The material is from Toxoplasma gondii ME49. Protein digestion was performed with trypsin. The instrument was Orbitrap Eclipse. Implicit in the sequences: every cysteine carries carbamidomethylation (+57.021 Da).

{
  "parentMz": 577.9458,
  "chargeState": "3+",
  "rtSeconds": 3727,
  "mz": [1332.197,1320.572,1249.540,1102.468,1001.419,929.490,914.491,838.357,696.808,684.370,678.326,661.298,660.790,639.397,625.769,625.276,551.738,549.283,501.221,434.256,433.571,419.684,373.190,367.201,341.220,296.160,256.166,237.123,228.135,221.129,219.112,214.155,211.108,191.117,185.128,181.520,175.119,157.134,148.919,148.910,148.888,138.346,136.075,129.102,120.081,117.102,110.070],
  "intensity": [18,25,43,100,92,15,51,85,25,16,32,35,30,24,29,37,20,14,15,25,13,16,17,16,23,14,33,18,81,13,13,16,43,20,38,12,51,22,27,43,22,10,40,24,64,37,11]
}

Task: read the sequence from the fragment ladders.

Given a precursor m/z of 577.9458 and a charge of 3+, the neutral mass equals 1730.816 Da.

The y ions, taken from the C-terminus, build up from water plus a proton (19.018):
y1 175.119: +156.101 = R
y3 434.256: +259.137 = a gap that may be K + M (this step gives no order)
y4 549.283: +115.027 = D
y5 678.326: +129.043 = E
y6 838.357: +160.031 = C(+57.02)
y7 1001.419: +163.062 = Y
y8 1102.468: +101.049 = T
y9 1249.540: +147.072 = F
y10 1320.572: +71.032 = A
Beyond the last y ion, up to the whole peptide (MH+): 411.25 = a gap, left open

b ions read from the N-terminal end; the starting point is a proton (1.007):
b2 228.135: +227.128 = a gap that may be A + R, or L/I + N, or Q + V (this step gives no order)
b3 341.220: +113.085 = L/I

From b 341.220, y 1320.572 and the neutral mass: 71.04 = A

Combined: <gap 227.128>LAAFTYCED<gap 259.137>R. These steps give only the mass of each gap. L stands for leucine or isoleucine, which have the same mass.

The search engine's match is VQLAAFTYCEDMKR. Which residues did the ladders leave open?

Gap 227.128 -> VQ (227.127)
Gap 259.137 -> MK (259.135)
Whole peptide: calculated 1730.812 Da, measured 1730.816.

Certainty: 0.99
Peak assignments: 120.081 is imm F | 136.075 is imm Y | 157.134 is int(LA-CO) | 175.119 is y1+ | 185.128 is int(LA) | 191.117 is int(AF-CO) | 211.108 is b2-NH3+ | 219.112 is int(AF) | 228.135 is b2+ | 256.166 is int(LAA) | 341.220 is b3+ | 419.684 is y6++ | 434.256 is y3+ | 501.221 is y7++ | 549.283 is y4+ | 551.738 is y8++ | 625.276 is y9++ | 660.790 is y10++ | 661.298 is y5-NH3+ | 678.326 is y5+ | 838.357 is y6+ | 1001.419 is y7+ | 1102.468 is y8+ | 1249.540 is y9+ | 1320.572 is y10+